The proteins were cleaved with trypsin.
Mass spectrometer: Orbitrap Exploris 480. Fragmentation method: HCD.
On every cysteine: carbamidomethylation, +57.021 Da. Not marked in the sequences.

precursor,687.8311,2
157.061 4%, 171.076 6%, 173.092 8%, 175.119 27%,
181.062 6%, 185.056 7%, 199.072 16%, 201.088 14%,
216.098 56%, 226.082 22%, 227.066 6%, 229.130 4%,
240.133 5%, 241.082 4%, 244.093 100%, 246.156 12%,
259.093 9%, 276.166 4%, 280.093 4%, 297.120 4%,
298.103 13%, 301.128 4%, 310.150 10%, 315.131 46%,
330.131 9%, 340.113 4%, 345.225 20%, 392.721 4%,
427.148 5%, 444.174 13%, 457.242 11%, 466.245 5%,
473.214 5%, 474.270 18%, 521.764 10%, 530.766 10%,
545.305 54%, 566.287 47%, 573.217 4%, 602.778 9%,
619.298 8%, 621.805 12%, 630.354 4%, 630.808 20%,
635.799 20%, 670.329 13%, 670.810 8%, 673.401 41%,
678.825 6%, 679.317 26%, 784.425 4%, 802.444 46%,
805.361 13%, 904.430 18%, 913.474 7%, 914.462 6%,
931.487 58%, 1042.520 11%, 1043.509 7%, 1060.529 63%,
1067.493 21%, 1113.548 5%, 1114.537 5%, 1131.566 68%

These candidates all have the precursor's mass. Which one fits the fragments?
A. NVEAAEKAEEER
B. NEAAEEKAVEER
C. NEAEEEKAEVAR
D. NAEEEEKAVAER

Best fit: C
How many b and y ions does each candidate match? 2 for A, 8 for B, 18 for C and 13 for D.

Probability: 99%
Fragment assignments: 173.09: int(EA-28); 175.12: y1; 201.09: int(EA); 216.10: a2; 226.08: b2-18; 227.07: b2-17; 229.13: y2-17; 241.08: int(EE-18); 244.09: b2; 246.16: y2; 259.09: int(EE); 297.12: b3-18; 298.10: b3-17; 315.13: b3; 330.13: int(EAE); 345.23: y3; 392.72: y7-18^2; 427.15: b4-17; 444.17: b4; 457.24: y4-17; 466.25: y8^2; 474.27: y4; 521.76: y9-18^2; 530.77: y9^2; 545.31: y5; 566.29: y10^2; 573.22: b5; 621.81: y11-18^2; 630.81: y11^2; 673.40: y6; 678.83: precursor-18^2; 679.32: precursor-17^2; 802.44: y7; 913.47: y8-18; 914.46: y8-17; 931.49: y8; 1042.52: y9-18; 1043.51: y9-17; 1060.53: y9; 1113.55: y10-18; 1114.54: y10-17; 1131.57: y10